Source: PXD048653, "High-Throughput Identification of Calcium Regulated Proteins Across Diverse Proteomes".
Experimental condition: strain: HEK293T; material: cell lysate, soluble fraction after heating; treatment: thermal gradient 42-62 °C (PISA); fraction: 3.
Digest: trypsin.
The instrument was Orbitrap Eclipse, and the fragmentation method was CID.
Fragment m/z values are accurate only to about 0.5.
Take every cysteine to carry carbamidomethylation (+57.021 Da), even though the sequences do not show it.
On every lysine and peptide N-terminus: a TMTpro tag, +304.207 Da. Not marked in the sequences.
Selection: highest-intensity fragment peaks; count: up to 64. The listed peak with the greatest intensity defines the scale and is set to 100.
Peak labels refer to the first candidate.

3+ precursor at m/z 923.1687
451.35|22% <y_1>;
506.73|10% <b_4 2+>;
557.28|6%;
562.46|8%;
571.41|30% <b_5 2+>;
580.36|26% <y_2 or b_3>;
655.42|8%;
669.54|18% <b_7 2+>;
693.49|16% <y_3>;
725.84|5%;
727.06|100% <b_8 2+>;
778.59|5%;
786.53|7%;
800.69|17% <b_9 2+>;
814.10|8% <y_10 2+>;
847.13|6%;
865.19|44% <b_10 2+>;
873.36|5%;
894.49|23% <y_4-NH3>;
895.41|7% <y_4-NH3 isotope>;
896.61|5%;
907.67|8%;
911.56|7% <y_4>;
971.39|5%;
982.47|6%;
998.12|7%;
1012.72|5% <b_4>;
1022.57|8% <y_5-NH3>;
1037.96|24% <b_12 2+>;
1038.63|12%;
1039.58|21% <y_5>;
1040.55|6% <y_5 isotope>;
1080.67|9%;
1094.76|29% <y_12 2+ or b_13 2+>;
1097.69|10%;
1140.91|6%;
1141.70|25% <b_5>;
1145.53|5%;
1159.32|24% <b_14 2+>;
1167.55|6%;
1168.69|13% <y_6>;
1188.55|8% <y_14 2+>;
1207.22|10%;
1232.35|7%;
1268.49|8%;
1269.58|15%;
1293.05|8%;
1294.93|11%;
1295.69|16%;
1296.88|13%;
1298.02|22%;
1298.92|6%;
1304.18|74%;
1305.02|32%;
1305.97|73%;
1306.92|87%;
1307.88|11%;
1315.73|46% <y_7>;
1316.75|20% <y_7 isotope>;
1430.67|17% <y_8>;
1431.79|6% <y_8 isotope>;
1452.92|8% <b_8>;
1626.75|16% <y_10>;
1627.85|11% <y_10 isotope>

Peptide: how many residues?
Peptide length = 15 residues.

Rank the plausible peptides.
STSKEPVDFEQW[Dioxidation]IEK
Probability correct: 90%

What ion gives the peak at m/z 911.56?
The ion at m/z 911.56 is y_4, corresponding to the last 4 residues (WIEK), charge 1+.

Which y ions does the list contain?
y1, y3, y4, y5, y6, y7, y8, y10 and y14.